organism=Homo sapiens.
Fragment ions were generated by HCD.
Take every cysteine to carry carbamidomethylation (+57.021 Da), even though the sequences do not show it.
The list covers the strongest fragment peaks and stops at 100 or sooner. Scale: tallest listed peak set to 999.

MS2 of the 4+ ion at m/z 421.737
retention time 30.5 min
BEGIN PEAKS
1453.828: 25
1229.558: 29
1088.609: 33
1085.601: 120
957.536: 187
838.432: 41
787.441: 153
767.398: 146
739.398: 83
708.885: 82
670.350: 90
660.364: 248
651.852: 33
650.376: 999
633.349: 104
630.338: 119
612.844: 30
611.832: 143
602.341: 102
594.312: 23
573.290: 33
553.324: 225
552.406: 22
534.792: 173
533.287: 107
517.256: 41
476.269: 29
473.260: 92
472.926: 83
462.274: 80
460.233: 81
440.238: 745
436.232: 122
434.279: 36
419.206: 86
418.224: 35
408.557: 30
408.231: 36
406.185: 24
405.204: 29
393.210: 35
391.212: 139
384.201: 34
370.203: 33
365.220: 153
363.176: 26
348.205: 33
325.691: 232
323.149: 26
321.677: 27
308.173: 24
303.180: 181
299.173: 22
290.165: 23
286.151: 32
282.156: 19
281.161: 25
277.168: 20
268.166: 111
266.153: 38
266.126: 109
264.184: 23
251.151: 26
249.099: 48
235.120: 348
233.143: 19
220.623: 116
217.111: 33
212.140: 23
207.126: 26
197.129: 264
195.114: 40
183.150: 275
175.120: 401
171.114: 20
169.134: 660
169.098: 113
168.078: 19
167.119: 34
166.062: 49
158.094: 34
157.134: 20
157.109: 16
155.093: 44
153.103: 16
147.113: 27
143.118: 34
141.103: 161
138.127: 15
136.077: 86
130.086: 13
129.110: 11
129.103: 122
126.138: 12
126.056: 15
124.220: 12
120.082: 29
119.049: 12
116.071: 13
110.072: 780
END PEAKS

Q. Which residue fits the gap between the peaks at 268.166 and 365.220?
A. The interval measures 97.054 and matches proline (P), residue mass 97.053.

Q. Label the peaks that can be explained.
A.
- y1+, 175.120
- y2+, 303.180
- y3+, 440.238
- y3++, 220.623
- y4+, 553.324
- y4++, 277.168
- y5+, 650.376
- y5++, 325.691
- y6+, 787.441
- y8+, 957.536
- y9+, 1085.601
- y10++, 611.832
- y10+++, 408.231
- y11++, 660.364
- y12++, 708.885
- y12+++, 472.926
- b2+, 197.129
- b3+, 268.166
- b4+, 365.220
- b5+, 462.274
- y1-H2O+, 157.109
- y1-NH3+, 158.094
- y2-NH3+, 286.151
- y5-NH3+, 633.349
- y9-NH3++, 534.792
- y11-NH3++, 651.852
- b8-NH3++, 384.201
- a2+, 169.134
- a5+, 434.279
- int. AP-CO, 141.103
- int. VA-CO, 143.118
- int. PP-CO, 167.119
- int. AP, 169.098
- int. VA, 171.114
- int. PP, 195.114
- int. PH-CO, 207.126
- int. PH, 235.120
- int. LH, 251.151
- int. HQ, 266.126
- int. APP, 266.153
- int. QGL, 299.173
- int. GLH, 308.173
- int. HQG, 323.149
- int. LHP, 348.205
- int. PHQ, 363.176
- int. HQGL, 436.232
- int. PPHQ, 460.233
- int. PPHQG, 517.256
- int. PHQGL, 533.287
- int. PPHQGL, 630.338
- int. PHQGLH, 670.350
- imm. H, 110.072
- y12+++ iso1, 473.260

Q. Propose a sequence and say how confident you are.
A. PVAPPHQGLHPIHQR - 99%